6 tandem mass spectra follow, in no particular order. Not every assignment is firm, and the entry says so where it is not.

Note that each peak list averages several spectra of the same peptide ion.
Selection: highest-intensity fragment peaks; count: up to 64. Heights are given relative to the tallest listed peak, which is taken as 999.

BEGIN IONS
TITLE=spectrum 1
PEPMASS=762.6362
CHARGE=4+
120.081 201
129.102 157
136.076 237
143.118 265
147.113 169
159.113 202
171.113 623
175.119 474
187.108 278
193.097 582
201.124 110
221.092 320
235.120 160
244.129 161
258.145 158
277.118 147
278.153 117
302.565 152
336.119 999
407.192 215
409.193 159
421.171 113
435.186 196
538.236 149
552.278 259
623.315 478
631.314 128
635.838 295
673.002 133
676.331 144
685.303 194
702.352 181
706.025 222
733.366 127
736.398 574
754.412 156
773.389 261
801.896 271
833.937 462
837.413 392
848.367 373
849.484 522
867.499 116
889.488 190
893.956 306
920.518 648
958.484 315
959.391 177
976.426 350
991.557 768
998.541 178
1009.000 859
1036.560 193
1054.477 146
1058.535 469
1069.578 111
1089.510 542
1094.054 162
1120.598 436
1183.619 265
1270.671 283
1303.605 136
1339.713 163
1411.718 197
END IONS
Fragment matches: 175.119 y1; 833.937 y15 2+; 958.484 b27 3+; 635.838 y11 2+; 1270.671 y11; 120.081 imm. F; 1036.560 y9; 889.488 y8; 1054.477 b10
Best hit: EMGHAVMLNAVDIPLADPHFWTLSGAVR
Confidence: 60%
Next best: none close

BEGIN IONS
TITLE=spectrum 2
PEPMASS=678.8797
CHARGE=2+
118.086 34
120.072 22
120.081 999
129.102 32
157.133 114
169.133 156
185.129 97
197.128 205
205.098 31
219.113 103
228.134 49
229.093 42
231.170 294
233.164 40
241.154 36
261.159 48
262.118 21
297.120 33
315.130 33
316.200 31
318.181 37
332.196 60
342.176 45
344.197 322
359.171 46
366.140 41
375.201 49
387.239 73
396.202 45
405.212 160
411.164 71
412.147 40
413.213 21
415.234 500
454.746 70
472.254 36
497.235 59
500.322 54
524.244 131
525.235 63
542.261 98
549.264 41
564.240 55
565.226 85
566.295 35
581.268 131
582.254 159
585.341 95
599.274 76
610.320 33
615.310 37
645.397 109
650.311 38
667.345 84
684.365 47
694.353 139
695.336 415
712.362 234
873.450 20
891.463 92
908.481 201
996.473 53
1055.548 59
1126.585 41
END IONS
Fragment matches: 120.081 imm. F; 415.234 PVFA internal; 695.336 b7-NH3; 344.197 PVF internal; 231.170 y2; 712.362 b7; 197.128 PV internal; 908.481 b9; 582.254 b6-NH3; 169.133 PV-CO internal; 694.353 b7-H2O; 524.244 b5-H2O; 581.268 b6-H2O; 157.133 AI-CO internal; 645.397 y6; 219.113 FA internal; 542.261 b5; 185.129 AI internal; 891.463 b9-NH3; 599.274 b6; 411.164 b4-H2O; 525.235 b5-NH3; 332.196 FAI internal; 1055.548 b10; 228.134 NL internal; 684.365 a7; 342.176 NNL internal; 229.093 NN internal; 1126.585 b11; 412.147 b4-NH3; 318.181 VFA internal; 118.086 y1; 297.120 b3-H2O; 315.130 b3; 413.213 ANNL internal
Best hit: EANNLGIPVFAIV
Confidence: 99%
Next best: none close

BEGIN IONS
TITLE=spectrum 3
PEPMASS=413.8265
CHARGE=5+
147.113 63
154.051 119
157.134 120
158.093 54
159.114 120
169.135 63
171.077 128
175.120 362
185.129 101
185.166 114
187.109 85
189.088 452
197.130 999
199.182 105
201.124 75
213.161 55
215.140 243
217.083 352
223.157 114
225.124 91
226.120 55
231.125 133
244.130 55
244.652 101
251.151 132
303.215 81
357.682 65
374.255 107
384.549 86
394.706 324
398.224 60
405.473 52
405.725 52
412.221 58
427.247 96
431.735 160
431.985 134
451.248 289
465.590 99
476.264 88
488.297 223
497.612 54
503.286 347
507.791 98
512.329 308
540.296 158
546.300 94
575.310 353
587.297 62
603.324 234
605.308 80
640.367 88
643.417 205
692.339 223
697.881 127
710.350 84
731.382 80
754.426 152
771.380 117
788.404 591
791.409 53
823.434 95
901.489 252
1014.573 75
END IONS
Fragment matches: 788.404 y7; 189.088 SE-CO internal; 175.120 y1; 575.310 y15 3+; 217.083 SE internal; 503.286 y13 3+; 394.706 y7 2+; 451.248 y8 2+; 901.489 y8; 215.140 a2; 603.324 y5; 488.297 y4; 754.426 y13 2+; 251.151 HI internal; 697.881 y12 2+; 159.114 VS-CO internal; 771.380 y7-NH3; 185.166 IV-CO internal; 223.157 HI-CO internal; 374.255 y3; 244.652 y4 2+; 465.590 y12 3+; 507.791 y9 2+; 427.247 y11 3+; 546.300 y14 3+; 225.124 b2-H2O; 640.367 y11 2+; 384.549 y10 3+; 187.109 VS internal; 303.215 y2; 731.382 y6; 1014.573 y9; 357.682 y6-NH3 2+; 244.130 DK internal; 213.161 IV internal; 158.093 y1-NH3
Best hit: EIVSELDKHIIGQDNAKR
Confidence: 99%
Next best: none close

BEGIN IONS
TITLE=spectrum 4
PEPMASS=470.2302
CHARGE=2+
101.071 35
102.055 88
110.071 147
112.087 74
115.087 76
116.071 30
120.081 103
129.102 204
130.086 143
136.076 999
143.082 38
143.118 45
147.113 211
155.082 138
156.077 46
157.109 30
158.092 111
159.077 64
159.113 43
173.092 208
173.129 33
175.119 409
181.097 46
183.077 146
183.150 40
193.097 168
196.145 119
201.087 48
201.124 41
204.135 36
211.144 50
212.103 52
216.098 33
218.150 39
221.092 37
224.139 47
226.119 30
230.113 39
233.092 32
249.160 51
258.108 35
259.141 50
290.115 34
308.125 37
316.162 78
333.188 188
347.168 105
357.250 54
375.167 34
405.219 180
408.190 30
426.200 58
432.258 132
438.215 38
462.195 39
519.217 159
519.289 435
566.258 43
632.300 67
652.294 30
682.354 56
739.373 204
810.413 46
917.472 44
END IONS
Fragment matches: 136.076 imm. Y; 519.289 y5; 175.119 y1; 173.092 a2; 739.373 y7; 333.188 y3; 193.097 GY-CO internal; 183.077 b2-H2O; 432.258 y4; 158.092 y1-NH3; 102.055 a1; 316.162 y3-NH3; 112.087 imm. R-NH3; 159.077 GT internal; 682.354 y6; 259.141 y2-NH3; 201.087 b2; 810.413 y8; 230.113 a3; 308.125 GYS internal; 221.092 GY internal; 258.108 b3; 290.115 GYS-H2O internal; 157.109 y1-H2O
Best hit: EAGYSVGTR
Confidence: 99%
Next best: none close

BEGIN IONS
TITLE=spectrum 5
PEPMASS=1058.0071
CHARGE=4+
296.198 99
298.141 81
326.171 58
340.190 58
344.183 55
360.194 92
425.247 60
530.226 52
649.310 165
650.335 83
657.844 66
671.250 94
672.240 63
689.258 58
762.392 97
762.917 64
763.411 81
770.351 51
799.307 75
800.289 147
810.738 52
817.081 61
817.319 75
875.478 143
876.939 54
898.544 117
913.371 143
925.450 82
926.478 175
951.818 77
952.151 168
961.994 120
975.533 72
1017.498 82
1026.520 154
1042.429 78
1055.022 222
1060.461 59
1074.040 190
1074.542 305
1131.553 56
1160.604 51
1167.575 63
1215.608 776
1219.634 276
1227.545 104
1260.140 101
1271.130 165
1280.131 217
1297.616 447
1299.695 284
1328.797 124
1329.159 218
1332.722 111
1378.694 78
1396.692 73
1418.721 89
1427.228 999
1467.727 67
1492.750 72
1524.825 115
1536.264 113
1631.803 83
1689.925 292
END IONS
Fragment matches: 1427.228 y24 2+; 1215.608 y20 2+; 1074.542 y17 2+ isotope; 1329.159 y22 2+; 1074.040 y17 2+; 952.151 y24 3+ isotope; 1271.130 y21-NH3 2+; 800.289 b8-NH3; 913.371 b9-NH3; 1536.264 y26 2+; 1227.545 b12-H2O; 296.198 PVV internal; 671.250 b6-H2O; 1418.721 y24-NH3 2+; 1017.498 y16 2+; 1378.694 y23 2+; 1042.429 b10-NH3; 951.818 y24 3+; 817.319 b8; 799.307 b8-H2O; 975.533 y8; 1492.750 y25 2+; 672.240 b6-NH3; 689.258 b6; 340.190 PEL internal; 1131.553 y18 2+; 810.738 y20 3+
Best hit: EEMNNAGAIEVSMPVVQPADLWQESGRWEQYGPELLR
Confidence: 90%
Next best: none close

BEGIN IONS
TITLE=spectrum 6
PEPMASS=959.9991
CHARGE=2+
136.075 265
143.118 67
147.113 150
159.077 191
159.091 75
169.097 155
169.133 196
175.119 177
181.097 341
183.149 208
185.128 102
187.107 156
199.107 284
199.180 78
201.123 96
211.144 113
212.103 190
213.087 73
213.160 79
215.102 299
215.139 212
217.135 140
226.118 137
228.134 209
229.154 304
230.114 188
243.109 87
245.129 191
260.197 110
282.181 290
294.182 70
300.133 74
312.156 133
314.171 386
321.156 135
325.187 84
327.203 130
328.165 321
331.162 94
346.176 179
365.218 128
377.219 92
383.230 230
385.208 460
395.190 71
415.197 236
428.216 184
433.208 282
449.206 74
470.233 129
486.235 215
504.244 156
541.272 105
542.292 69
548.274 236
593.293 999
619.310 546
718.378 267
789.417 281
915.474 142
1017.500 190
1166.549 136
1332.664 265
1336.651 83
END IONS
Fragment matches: 593.293 y6; 619.310 b6; 385.208 b4; 314.171 b3; 328.165 PTF-H2O internal; 215.102 b2; 433.208 PTFS internal; 789.417 y8; 718.378 b7; 136.075 imm. Y; 548.274 b5; 1017.500 b10; 230.114 y3-H2O; 346.176 PTF internal; 187.107 a2; 504.244 PTFSA internal; 300.133 QNG internal; 395.190 y4; 294.182 PVP internal; 542.292 PVPTF internal
Best hit: DVVAYAVQNGIPVPTFSAA
Confidence: 99%
Next best: none close

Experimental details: This sample is of Escherichia coli origin. The fragmentation method was HCD.